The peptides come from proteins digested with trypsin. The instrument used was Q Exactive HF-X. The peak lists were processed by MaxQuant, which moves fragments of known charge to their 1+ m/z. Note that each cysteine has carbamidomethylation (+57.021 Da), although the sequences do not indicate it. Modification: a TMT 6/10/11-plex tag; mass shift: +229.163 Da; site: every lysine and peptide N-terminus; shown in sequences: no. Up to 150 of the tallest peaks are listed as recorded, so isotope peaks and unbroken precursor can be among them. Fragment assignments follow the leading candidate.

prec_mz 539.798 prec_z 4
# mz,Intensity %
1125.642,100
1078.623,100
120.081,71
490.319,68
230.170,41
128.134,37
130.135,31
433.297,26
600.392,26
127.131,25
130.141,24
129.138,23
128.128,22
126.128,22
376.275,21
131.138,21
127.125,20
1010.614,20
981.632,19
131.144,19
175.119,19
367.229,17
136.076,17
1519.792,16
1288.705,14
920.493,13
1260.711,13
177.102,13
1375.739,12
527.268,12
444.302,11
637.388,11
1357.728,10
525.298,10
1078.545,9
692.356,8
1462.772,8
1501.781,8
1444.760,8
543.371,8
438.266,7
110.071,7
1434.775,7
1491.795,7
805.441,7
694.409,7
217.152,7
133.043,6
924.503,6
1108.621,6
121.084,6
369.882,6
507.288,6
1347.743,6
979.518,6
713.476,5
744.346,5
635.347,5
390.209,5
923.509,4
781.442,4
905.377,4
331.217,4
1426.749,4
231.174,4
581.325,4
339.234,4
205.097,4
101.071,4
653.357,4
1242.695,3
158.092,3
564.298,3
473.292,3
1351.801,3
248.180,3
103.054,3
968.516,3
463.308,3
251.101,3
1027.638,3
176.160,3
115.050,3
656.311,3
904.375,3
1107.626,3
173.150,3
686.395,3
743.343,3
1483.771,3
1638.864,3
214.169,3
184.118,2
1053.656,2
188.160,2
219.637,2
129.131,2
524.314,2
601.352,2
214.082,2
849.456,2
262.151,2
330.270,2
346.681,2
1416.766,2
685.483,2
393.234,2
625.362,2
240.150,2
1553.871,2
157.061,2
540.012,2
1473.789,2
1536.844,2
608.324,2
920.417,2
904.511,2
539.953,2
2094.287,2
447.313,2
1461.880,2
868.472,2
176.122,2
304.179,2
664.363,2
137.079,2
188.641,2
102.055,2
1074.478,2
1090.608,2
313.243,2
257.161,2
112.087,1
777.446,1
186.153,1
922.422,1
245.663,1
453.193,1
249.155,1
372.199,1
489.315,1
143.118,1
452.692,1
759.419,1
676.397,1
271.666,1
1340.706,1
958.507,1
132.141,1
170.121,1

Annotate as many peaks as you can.
376.275 y1 | 188.641 y1 2+ | 433.297 y2 | 217.152 y2 2+ | 490.319 y3 | 245.663 y3 2+ | 637.388 y4 | 694.409 y5 | 781.442 y6 | 868.472 y7 | 367.229 b1 | 184.118 b1 2+ | 438.266 b2 | 219.637 b2 2+ | 525.298 b3 | 653.357 b4 | 1010.614 b5 | 1125.642 b6 | 1288.705 b7 | 1375.739 b8 | 1462.772 b9 | 1519.792 b10 | 473.292 y3-NH3 | 507.288 b3-H2O | 635.347 b4-H2O | 1107.626 b6-H2O | 1108.621 b6-NH3 | 1357.728 b8-H2O | 1444.760 b9-H2O | 1501.781 b10-H2O | 339.234 a1 | 625.362 a4 | 1260.711 a7 | 1347.743 a8 | 1434.775 a9 | 1491.795 a10 | 115.050 internal GG | 177.102 internal GF-CO | 205.097 internal GF | 251.101 internal YS | 601.352 internal QKD | 101.071 immonium Q | 110.071 immonium H | 120.081 immonium F | 136.076 immonium Y | 230.170 intact tag | 126.128 reporter ion | 127.125 reporter ion | 127.131 reporter ion | 128.128 reporter ion | 128.134 reporter ion | 129.131 reporter ion | 129.138 reporter ion | 130.135 reporter ion | 130.141 reporter ion | 131.138 reporter ion | 131.144 reporter ion | 121.084 immonium F M+1 | 132.141 reporter ion M+1 | 137.079 immonium Y M+1 | 231.174 intact tag M+1

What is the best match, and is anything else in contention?
HASQKDYSSGFGGK
Chance of being right: 0.99
Other candidates: none

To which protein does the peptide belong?
Src substrate cortactin (CTTN, Q14247), residues 148 to 161.

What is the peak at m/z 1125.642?
Peak at m/z 1125.642, assigned b6: the first 6 residues (HASQKD), charge 1+.

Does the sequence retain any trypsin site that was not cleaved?
n = 1; after K5.